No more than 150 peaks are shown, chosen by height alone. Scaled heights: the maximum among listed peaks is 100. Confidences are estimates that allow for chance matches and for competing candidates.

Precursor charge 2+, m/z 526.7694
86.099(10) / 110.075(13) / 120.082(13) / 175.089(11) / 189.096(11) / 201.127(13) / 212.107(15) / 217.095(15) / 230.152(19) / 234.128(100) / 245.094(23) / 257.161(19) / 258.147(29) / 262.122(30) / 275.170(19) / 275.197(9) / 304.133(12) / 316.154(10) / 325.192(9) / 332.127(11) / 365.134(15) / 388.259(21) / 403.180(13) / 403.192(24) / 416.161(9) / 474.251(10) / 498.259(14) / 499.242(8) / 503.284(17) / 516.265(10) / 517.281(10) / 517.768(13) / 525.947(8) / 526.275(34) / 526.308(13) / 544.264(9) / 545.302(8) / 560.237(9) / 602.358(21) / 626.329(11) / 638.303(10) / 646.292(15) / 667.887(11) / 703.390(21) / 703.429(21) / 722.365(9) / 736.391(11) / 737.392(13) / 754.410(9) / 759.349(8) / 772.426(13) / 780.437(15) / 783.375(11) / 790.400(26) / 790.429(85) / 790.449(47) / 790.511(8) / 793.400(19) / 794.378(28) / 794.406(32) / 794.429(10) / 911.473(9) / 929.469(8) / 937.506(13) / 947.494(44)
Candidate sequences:
- DSLYAEVQK (prob. 90%)
Mods: none
Theoretical neutral mass: 1051.5186 Da
Explained intensity: 12%
Backbone bonds with an ion: 4 of 8
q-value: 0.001
Measured neutral mass: 1051.524 Da
Fragment assignments:
| m/z | ion |
|---|---|
| 275.170 | y2 |
| 503.284 | y4 |
| 737.392 | y6 |
| 937.506 | y8 |
| 316.154 | b3 |
| 257.161 | y2-H2O |
| 258.147 | y2-NH3 |
| 517.768 | precursor-H2O++ |
| 86.099 | imm(L/I) |

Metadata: The biological source of the sample is Homo sapiens. Digestion enzyme: trypsin. The experiment used TripleTOF 5600 as its mass spectrometer.